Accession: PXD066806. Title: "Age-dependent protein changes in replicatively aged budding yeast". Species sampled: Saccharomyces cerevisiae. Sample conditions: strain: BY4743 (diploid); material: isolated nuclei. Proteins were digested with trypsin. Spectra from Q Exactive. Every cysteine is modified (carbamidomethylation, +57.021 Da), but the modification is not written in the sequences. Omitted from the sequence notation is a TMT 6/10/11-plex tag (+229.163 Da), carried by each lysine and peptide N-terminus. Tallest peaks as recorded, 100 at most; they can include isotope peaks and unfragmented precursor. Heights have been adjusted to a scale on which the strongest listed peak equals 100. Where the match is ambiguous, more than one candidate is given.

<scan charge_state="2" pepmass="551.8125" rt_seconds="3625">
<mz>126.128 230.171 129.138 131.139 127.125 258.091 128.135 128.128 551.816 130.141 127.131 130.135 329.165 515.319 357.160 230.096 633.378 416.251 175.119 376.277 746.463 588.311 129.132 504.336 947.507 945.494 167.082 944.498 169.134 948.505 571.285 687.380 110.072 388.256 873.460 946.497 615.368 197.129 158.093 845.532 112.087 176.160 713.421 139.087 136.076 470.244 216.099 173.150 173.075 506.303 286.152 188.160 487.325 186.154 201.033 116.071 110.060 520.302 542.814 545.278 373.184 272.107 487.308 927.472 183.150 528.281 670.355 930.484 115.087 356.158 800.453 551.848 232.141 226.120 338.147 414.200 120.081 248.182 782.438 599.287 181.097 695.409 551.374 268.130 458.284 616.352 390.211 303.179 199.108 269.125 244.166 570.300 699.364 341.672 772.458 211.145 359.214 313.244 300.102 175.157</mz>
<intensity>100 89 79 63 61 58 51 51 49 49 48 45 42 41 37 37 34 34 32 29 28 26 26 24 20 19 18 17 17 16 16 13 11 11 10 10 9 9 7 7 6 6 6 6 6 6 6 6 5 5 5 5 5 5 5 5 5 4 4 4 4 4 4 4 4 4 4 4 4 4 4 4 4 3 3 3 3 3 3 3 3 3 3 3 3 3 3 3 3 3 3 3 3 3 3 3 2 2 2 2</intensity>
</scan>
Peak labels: 175.12 y1 +R, 303.18 y2 +Q, 390.21 y3 +S, 588.31 y5 +PT, 687.38 y6 +V, 416.25 b1 +W, 515.32 b2 +V, 713.42 b4 +PT, 800.45 b5 +S, 158.09 y1-NH3, 286.15 y2-NH3, 373.18 y3-NH3, 570.30 y5-H2O, 571.29 y5-NH3, 670.36 y6-NH3, 695.41 b4-H2O, 782.44 b5-H2O, 388.26 a1, 487.33 a2, 772.46 a5, 542.81 parent-H2O++, 551.82 parent++, 414.20 int(PTSQ), 112.09 R-NH3 immonium, 230.17 intact tag, 126.13 reporter, 127.13 reporter, 127.13 reporter, 128.13 reporter, 128.14 reporter, 129.13 reporter, 129.14 reporter, 130.14 reporter, 130.14 reporter, 131.14 reporter
Rank 1: WVPTSQR
Confidence: very likely
Mods: only the fixed ones; Calculated monoisotopic mass: 1101.6134 Da; Intensity explained: 60%; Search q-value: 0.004; Protein's organism: Saccharomyces cerevisiae; Termini: one end was not made by the enzyme; Residues the ladder does not order: P3-T4